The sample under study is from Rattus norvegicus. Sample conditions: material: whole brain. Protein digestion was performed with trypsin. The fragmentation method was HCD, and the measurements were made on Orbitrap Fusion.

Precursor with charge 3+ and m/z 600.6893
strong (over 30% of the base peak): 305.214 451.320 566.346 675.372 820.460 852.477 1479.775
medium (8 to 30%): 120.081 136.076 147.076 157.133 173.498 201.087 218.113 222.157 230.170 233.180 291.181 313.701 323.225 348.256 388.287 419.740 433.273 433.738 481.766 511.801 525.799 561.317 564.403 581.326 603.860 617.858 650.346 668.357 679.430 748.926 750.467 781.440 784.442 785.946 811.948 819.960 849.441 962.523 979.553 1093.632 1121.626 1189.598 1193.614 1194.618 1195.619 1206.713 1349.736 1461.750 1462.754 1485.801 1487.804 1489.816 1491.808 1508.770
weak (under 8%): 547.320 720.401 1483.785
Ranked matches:
#1 (tmtpro)-FREELAALDK(tmtpro) [very likely]
PTMs: a TMTpro tag on the N-terminus and a TMTpro tag on K10 | Chemical formula: C69[13C]14H136N16[15N]4O23 | Intensity explained: 38% | Backbone bonds with an ion: 6 of 9 | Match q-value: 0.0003 | From protein: Polyunsaturated fatty acid lipoxygenase ALOX15 (Alox15, Q02759) | Taxon: Rattus norvegicus | Measured neutral mass: 1799.046 Da
Explained peaks:
  451.320 y1
  675.372 b9++
  566.346 y2
  305.214 intact tag
  433.738 b4++
  849.441 b4-NH3
  120.081 imm(F)
  525.799 b6++
  561.317 b7++
  1349.736 b9
  1121.626 b7
  679.430 y3
  617.858 b8++
  750.467 y4
  962.523 b5-NH3
  481.766 b5-NH3++
  1093.632 a7
  979.553 b5
  720.401 b3-NH3